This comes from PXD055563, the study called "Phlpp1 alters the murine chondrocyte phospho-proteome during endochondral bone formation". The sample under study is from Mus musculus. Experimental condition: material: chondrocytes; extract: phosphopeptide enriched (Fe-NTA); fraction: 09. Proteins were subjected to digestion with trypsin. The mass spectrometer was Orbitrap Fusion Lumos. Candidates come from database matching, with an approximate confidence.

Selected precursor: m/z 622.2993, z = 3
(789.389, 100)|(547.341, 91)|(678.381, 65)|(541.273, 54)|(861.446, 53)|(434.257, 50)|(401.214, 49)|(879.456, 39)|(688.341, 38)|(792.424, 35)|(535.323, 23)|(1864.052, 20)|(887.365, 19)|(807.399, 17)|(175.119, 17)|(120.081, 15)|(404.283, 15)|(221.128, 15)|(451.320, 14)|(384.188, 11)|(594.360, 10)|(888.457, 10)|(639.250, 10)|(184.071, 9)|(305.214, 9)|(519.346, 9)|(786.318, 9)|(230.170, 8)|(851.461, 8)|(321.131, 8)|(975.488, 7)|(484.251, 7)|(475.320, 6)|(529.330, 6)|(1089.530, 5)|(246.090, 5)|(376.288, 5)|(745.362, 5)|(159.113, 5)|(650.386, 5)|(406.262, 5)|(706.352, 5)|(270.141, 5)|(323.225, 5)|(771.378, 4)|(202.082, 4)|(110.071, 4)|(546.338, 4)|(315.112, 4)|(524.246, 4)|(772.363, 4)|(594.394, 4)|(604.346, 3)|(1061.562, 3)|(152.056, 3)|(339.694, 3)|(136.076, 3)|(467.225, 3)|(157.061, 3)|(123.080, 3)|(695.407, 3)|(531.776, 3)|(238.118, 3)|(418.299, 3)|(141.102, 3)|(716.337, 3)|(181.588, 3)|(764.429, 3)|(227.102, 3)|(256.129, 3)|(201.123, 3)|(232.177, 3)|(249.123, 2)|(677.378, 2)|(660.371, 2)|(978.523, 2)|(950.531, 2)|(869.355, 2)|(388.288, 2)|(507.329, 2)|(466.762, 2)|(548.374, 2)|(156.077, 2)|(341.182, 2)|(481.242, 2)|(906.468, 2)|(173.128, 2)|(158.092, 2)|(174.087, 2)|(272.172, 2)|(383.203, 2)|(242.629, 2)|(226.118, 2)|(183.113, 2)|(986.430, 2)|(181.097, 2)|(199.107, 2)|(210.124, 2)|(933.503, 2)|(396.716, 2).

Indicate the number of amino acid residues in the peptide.
Its length is 13 residues.

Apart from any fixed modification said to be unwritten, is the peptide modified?
Yes, the peptide bears a TMTpro tag on the N-terminus and phosphorylation on T10.

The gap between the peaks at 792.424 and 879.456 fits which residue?
A residue mass of 87.032, that of serine (S), matches the observed gap of 87.032.

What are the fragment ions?
y7-H3PO4 (789.389) | b2 (547.341) | b3 (678.381) | y5-H3PO4 (541.273) | b5-H2O (861.446) | b1 (434.257) | y3 (401.214) | b5 (879.456) | y6-H3PO4 (688.341) | b4 (792.424) | y7 (887.365) | y1 (175.119) | imm F (120.081) | int TF-CO (221.128) | y3-NH3 (384.188) | y8-H3PO4 (888.457) | y5 (639.250) | int NS-H2O (184.071) | whole tag (305.214) | a2 (519.346) | y6 (786.318) | a5 (851.461) | y9-H3PO4 (975.488) | y4-H3PO4 (484.251) | b2-H2O (529.330) | y10-H3PO4 (1089.530) | int MN (246.090) | a3 (650.386) | a1 (406.262) | int NS (202.082) | b7-H2O (1061.562) | a4 (764.429) | int PE (227.102) | int VT (201.123) | int TF (249.123) | b3-H2O (660.371) | b6 (978.523) | a6 (950.531) | y7-H2O (869.355) | int VT-CO (173.128) | y1-NH3 (158.092) | int NS-CO (174.087) | y3-H2O (383.203) | y4-H3PO4^2+ (242.629) | int VT-H2O (183.113) | y8 (986.430) | int PE-CO (199.107)

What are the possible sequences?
{"(tmtpro)-EIMNSVTFGT(ph)PER": 0.99}

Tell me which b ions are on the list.
b1, b2, b3, b4, b5 and b6.

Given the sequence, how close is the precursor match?
Theory gives m/z 622.2994; the error is then -0.1 ppm.